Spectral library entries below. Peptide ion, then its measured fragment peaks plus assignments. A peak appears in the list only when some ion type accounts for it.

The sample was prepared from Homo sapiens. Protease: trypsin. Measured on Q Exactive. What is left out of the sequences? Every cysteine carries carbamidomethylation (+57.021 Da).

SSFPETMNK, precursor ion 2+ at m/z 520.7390
- 102.056;5% imm E
- 120.081;100% imm F
- 244.127;4% y2-NH3
- 261.156;8% y2
- 310.139;3% internal PET-H2O
- 328.148;10% internal PET
- 360.170;28% y6^2+
- 392.196;5% y3
- 433.708;4% y7^2+
- 459.194;3% internal PETM
- 493.244;12% y4
- 573.233;4% internal PETMN
- 604.273;3% y5-H2O
- 622.286;8% y5
- 719.339;45% y6
- 866.408;5% y7
Match confidence: 99%